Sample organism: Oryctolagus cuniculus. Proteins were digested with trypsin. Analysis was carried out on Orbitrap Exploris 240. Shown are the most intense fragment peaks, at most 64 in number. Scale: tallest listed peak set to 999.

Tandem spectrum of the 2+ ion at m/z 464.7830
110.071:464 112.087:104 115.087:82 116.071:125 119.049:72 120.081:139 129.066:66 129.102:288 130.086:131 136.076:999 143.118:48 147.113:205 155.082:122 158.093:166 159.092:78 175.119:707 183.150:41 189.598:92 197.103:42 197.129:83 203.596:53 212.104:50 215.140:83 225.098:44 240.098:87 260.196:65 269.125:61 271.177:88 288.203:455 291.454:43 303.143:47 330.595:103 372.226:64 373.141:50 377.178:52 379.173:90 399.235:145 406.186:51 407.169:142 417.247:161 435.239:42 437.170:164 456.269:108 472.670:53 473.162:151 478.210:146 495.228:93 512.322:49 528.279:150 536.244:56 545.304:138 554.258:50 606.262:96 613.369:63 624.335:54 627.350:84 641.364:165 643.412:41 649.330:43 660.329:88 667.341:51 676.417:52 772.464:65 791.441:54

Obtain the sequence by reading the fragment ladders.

Precursor m/z 464.7830, charge 2+, neutral mass 927.551 Da.

In the y series, reading runs from the C-terminus and begins at water plus a proton (19.018):
y1 175.119: +156.101 = R
y2 288.203: +113.084 = L/I
y3 417.247: +129.044 = E
y5 643.412: +226.165 = tentatively L/I + L/I
y6 772.464: +129.052 = E
From the end of the y ladder to the whole peptide (MH+): 156.09 = R

Start at 1.007 (a proton) and follow the b series from the N-terminus:
b 399.235: +398.228 = an unread stretch
b 512.322: +113.087 = L/I
b 641.364: +129.042 = E
Remainder from the last b ion to MH+ minus water: 269.18 = tentatively L/I + R, order unknown

b 399.235 plus y 643.412 differs from the neutral mass plus two protons by 113.08 = L/I

For the matched peptide, RELIELR, the calculated mass is 927.550 Da. Note that the steps do not separate L from I.

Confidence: high
Peak identities:
y(1): 175.119
y(2): 288.203
y(1)-NH3: 158.093
b(5): 641.364
y(3): 417.247
b(3): 399.235
prec-NH3++: 456.269
immonium R-NH3: 112.087
y(2)-NH3: 271.177
y(6): 772.464
a(5): 613.369
b(2)-NH3: 269.125
b(5)-NH3: 624.335
b(4): 512.322
y(5): 643.412